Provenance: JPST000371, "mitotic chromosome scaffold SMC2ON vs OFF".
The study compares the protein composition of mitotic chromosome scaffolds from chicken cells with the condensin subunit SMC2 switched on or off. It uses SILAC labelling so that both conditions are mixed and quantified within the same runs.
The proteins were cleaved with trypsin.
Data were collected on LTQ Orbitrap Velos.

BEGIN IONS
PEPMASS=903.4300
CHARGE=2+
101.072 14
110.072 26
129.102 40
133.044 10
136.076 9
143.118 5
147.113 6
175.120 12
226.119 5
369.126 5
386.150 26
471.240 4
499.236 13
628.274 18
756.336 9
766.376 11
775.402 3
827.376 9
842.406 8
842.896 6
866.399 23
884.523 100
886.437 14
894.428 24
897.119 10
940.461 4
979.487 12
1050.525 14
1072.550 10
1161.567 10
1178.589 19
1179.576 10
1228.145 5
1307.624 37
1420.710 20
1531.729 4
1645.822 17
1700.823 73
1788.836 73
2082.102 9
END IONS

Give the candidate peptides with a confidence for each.
C(cam)PQLEQAITC(cam)SGGEKK
Confidence: confident

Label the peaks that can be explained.
  101.072 imm Q
  129.102 y1-H2O
  133.044 a1
  147.113 y1
  226.119 internal-PQ
  369.126 b3-NH3
  386.150 b3
  471.240 a4
  499.236 b4
  628.274 b5
  756.336 b6
  766.376 y14-NH3²⁺
  827.376 b7
  866.399 y8
  894.428 p-H2O²⁺
  940.461 b8
  979.487 y9
  1050.525 y10
  1161.567 y11-NH3
  1178.589 y11
  1307.624 y12
  1420.710 y13
  1531.729 y14-NH3
  1645.822 y15